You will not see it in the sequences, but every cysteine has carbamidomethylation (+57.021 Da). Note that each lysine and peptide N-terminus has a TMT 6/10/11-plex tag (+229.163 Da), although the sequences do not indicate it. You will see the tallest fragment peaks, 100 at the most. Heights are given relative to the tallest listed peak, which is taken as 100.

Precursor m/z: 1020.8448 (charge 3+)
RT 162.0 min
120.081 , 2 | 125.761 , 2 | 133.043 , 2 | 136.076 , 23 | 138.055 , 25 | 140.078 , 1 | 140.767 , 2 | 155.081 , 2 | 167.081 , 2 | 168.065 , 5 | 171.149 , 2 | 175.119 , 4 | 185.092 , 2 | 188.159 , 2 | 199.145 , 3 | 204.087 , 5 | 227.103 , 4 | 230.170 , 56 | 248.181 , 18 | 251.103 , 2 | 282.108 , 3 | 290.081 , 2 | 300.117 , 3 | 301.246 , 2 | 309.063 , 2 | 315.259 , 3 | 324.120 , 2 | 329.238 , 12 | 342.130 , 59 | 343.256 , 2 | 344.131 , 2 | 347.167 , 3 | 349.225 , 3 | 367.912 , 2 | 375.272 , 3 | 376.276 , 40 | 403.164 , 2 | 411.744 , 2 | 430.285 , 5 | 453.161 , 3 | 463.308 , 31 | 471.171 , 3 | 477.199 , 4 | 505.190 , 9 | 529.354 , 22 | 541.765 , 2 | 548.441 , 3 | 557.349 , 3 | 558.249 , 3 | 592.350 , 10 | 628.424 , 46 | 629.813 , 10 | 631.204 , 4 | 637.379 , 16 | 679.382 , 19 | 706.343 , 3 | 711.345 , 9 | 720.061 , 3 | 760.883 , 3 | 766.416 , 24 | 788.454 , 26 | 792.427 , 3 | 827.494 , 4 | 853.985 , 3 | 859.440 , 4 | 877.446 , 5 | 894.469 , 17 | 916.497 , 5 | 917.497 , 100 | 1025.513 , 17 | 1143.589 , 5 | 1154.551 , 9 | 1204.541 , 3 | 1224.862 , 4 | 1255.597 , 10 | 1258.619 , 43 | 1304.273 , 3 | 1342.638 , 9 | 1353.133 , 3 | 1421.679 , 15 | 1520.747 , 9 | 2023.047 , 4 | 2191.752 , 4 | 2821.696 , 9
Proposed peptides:
  VTVVCEPEDYVVVSTEMQSSESK (prob. 0.99)
Modified residues: only the fixed ones; Chemical formula: C125[13C]8H216N28[15N]2O47S2; Precursor error: +1.3 ppm; Matched intensity: 75%; Cleavages seen: 20 of 22; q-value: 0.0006; From protein: Bifunctional purine biosynthesis protein ATIC (ATIC, P31939); Residues: 142-164
Peak labels: 133.043 [immonium C(cam)]; 136.076 [immonium Y]; 171.149 [internal VV-CO]; 199.145 [internal VV]; 227.103 [internal EP]; 230.170 [cleaved tag]; 290.081 [internal CE]; 301.246 [a1]; 324.120 [internal PED-H2O]; 329.238 [b1]; 342.130 [internal PED]; 376.276 [y1]; 430.285 [b2]; 463.308 [y2]; 471.171 [internal EPED]; 505.190 [internal PEDY]; 529.354 [b3]; 592.350 [y3]; 628.424 [b4]; 679.382 [y4]; 766.416 [y5]; 788.454 [b5]; 877.446 [y6-NH3]; 894.469 [y6]; 917.497 [b6]; 1025.513 [y7]; 1143.589 [b8]; 1154.551 [y8]; 1255.597 [y9]; 1258.619 [b9]; 1342.638 [y10]; 1421.679 [b10]; 1520.747 [b11]

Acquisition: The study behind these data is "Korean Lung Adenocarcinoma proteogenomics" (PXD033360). Sample source (organism): Homo sapiens. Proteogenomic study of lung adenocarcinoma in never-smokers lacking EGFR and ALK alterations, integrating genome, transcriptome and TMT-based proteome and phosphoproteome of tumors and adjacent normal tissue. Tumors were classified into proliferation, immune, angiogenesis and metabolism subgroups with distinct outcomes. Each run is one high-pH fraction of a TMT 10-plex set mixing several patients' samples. Sample details: material: lung tissue; clinical group: never-smoker lung adenocarcinoma without EGFR or ALK alteration; extract: tryptic peptides, high-pH reversed-phase fraction, global proteome; fraction: 23. The digestion used trypsin. Instrument = Q Exactive; fragmentation = HCD.